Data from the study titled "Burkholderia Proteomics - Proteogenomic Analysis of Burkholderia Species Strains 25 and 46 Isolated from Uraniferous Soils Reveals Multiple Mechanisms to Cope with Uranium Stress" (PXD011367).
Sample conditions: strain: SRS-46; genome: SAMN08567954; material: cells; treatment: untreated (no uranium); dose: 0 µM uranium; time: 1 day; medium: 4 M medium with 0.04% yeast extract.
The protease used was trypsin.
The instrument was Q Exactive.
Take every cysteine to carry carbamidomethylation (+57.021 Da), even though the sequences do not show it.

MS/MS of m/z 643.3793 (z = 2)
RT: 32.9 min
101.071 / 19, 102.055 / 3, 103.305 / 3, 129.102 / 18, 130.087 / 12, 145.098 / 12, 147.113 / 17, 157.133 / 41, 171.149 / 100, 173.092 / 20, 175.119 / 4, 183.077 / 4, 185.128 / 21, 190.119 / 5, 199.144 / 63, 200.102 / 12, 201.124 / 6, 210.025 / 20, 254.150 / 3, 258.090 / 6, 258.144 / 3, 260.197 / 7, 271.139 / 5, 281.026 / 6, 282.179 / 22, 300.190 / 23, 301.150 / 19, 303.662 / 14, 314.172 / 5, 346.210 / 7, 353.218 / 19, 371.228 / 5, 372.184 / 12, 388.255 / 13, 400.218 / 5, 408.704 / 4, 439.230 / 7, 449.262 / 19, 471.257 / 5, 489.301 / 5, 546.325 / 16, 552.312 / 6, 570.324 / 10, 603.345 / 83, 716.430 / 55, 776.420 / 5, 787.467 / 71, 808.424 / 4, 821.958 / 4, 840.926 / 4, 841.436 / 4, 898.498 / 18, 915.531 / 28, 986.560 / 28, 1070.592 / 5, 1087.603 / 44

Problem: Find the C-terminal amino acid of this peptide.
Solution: Lysine [K].

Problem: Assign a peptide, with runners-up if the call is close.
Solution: VVTAQALGGTGALK
Estimated confidence: near certain, 99%
Competing matches: none close

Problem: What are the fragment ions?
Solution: {"101.071": "immonium Q", "129.102": "y1-H2O", "130.087": "y1-NH3", "145.098": "int. TA-CO", "147.113": "y1", "157.133": "int. AL-CO", "171.149": "a2", "173.092": "int. TA", "185.128": "int. AL", "199.144": "b2", "200.102": "int. AQ", "201.124": "int. VT", "260.197": "y2", "271.139": "int. AQA", "282.179": "b3-H2O", "300.190": "b3", "301.150": "int. TAQ", "353.218": "b4-H2O", "371.228": "b4", "372.184": "int. TAQA", "388.255": "y4", "400.218": "int. VTAQ", "449.262": "y10-H2O++", "489.301": "y5", "546.325": "y6", "552.312": "b6-H2O", "570.324": "b6", "603.345": "y7", "716.430": "y8", "787.467": "y9", "898.498": "b10", "915.531": "y10", "986.560": "y11", "1070.592": "y12-NH3", "1087.603": "y12"}